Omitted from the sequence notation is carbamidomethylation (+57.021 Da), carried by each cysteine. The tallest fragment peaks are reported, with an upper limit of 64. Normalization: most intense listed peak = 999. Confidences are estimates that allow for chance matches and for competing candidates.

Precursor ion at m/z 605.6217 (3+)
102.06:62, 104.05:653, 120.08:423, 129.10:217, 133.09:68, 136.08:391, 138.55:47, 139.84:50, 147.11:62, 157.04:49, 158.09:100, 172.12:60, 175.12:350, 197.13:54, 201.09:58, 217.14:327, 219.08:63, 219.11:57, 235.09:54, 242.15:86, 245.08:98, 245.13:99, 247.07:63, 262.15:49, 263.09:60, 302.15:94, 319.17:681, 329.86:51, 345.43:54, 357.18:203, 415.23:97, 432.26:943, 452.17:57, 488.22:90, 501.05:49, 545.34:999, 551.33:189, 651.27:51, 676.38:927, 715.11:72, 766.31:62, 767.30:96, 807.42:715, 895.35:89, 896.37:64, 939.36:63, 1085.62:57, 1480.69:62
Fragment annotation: y1+ at 175.12 | y2+ at 262.15 | y3+ at 319.17 | y4+ at 432.26 | y5+ at 545.34 | y6+ at 676.38 | y7+ at 807.42 | b2+ at 242.15 | b3+ at 357.18 | b4+ at 488.22 | b6+ at 766.31 | b7+ at 895.35 | y1-NH3+ at 158.09 | y3-NH3+ at 302.15 | y4-NH3+ at 415.23 | LM-CO internal at 217.14 | DM-CO internal at 219.08 | MM-CO internal at 235.09 | DE internal at 245.08 | LM internal at 245.13 | DM internal at 247.07 | MM internal at 263.09 | imm. E at 102.06 | imm. M at 104.05 | imm. Y at 136.08
Ranked matches: {"LQDMYDELMMIIGSR": 0.99}
Mods: none
Theoretical neutral mass: 1813.8413 Da
Error: +1.1 ppm
Explained intensity: 79%
Protein: Nesprin-1 (SYNE1, Q8NF91)
Order not shown by the fragments: L1-Q2, Y5-D6

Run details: The sample was taken from Homo sapiens. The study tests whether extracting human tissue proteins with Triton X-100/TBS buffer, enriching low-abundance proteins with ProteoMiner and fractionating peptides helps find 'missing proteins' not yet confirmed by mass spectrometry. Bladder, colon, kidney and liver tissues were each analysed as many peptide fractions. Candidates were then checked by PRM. Experimental condition: material: kidney tissue; method: LC-MS/MS, Q Exactive HF. The protein sample was treated with trypsin for digestion. Frag. method: HCD.